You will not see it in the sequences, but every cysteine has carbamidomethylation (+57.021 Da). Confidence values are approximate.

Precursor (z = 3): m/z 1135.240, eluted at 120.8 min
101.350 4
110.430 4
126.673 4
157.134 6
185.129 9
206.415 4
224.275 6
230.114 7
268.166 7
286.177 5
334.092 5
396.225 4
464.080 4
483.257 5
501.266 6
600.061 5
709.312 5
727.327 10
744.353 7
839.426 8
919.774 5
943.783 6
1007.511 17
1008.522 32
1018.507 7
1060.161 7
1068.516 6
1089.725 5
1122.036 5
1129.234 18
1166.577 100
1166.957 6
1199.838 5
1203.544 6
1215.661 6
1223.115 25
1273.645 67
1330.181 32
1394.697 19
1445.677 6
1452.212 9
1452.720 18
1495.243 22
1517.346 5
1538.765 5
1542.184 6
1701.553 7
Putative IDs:
1. LATQSNEITIPVTFESRAQLGGPEAAKSDETAA isolated at M+1 (probable, 90%)
Modifications: none
Formula: C145H236N40O54
Monoisotopic mass: 3401.6951 Da
Matched intensity: 65%
Bonds covered: 11 of 32
Protein: Heat shock protein beta-1 (HSPB1, P04792)
Position in protein: 172-204
Taxon: Homo sapiens
Neutral mass: 3402.698 Da (M+1 peak)
Identified fragments:
mz,ion
1166.577,y(23)(2+)
1273.645,y(25)(2+)
1330.181,y(26)(2+)
1223.115,y(24)(2+)
1495.243,y(29)(2+)
1394.697,y(27)(2+)
1129.234,p-17(3+)
727.327,b(7)-17
185.129,b(2)
839.426,b(8)-18
230.114,internal TQ
744.353,b(7)
268.166,b(3)-18
501.266,b(5)
1068.516,y(21)(2+)
157.134,a(2)
1203.544,y(13)
483.257,b(5)-18
286.177,b(3)
396.225,b(4)-18

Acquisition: The sample was taken from Homo sapiens. Ion dissociation was performed by HCD.